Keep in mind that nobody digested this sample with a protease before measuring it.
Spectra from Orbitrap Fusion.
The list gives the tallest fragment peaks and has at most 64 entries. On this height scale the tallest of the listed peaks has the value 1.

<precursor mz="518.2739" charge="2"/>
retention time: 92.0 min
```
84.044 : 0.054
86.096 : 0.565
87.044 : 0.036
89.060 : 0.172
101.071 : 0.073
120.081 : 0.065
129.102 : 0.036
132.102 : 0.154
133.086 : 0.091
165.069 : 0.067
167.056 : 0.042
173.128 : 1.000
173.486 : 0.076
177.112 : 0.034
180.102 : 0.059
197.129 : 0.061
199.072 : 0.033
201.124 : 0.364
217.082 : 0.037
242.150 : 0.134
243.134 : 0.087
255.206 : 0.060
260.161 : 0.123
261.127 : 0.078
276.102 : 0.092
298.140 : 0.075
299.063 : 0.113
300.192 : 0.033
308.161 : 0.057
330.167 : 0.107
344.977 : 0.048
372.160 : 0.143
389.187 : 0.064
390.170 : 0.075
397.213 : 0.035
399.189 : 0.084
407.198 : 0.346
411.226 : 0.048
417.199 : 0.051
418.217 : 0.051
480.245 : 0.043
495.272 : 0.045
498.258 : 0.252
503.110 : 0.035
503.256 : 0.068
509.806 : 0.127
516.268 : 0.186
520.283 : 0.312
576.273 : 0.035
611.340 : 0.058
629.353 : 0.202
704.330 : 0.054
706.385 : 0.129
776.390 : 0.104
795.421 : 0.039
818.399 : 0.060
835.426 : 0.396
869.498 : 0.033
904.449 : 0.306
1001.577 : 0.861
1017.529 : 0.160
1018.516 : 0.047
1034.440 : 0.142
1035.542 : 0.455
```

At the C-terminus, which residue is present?
The residue is leucine or isoleucine (L/I).

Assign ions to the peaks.
m/z 84.044: imm E-H2O
m/z 86.096: imm L/I
m/z 101.071: imm Q
m/z 132.102: y1+
m/z 173.128: a2+
m/z 199.072: int. ES-H2O
m/z 201.124: b2+
m/z 217.082: int. ES
m/z 242.150: y2-H2O+
m/z 243.134: y2-NH3+
m/z 260.161: y2+
m/z 261.127: int. IM[+15.9949]
m/z 276.102: int. M[+15.9949]Q
m/z 300.192: int. SVI
m/z 330.167: b3+
m/z 389.187: y3-H2O+
m/z 390.170: y3-NH3+
m/z 399.189: b4-H2O+
m/z 407.198: y3+
m/z 417.199: b4+
m/z 498.258: b5-H2O+
m/z 503.256: y4-NH3+
m/z 516.268: b5+
m/z 520.283: y4+
m/z 611.340: b6-H2O+
m/z 629.353: b6+
m/z 706.385: y6+
m/z 776.390: b7+
m/z 818.399: y7-NH3+
m/z 835.426: y7+
m/z 904.449: b8+
m/z 1035.542: precursor+

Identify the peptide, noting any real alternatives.
SIESVIM[+15.9949]QI - 99%

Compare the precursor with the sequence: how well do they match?
Compared with the calculated m/z (518.2732), the error amounts to +1.4 ppm.